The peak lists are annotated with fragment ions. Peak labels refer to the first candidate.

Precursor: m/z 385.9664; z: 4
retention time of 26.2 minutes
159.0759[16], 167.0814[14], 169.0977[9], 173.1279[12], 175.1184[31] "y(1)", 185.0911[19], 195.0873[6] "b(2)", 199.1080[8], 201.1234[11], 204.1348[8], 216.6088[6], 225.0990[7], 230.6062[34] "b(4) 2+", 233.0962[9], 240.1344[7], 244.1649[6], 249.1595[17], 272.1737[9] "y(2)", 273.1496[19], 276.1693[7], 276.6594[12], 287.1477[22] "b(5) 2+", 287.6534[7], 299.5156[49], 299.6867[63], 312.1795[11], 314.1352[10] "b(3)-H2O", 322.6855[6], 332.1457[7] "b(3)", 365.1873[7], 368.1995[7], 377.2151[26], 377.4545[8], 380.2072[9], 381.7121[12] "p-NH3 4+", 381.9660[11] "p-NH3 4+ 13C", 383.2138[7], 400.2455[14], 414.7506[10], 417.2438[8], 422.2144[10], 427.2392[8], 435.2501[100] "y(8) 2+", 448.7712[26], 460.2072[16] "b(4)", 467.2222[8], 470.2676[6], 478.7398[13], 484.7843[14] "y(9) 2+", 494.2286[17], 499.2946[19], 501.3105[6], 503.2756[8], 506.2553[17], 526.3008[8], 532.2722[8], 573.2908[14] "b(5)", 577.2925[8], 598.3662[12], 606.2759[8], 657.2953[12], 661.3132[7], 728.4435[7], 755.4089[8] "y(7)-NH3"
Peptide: HGHQLVPSASVRPR (confidence 0.99)
Mods: none
Calculated monoisotopic mass: 1539.8382 Da
Precursor mass error: -1.1 ppm
Share of listed intensity explained: 32%
Cleavages seen: 7 of 13
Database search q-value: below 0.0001
Stretches of unproven order: H1-G2, P7-R12

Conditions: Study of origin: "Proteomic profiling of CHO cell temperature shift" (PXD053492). Derived from Cricetulus griseus. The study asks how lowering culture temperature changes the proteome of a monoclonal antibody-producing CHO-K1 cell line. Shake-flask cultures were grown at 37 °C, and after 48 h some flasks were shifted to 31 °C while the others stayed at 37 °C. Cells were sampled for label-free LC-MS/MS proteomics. Experimental condition: strain: CHO-K1 (monoclonal antibody producing); material: cells; medium: SFM-II; treatment: 37 °C (no shift). The protein sample was treated with trypsin for digestion. Instrument: Orbitrap Eclipse (fragmentation by HCD).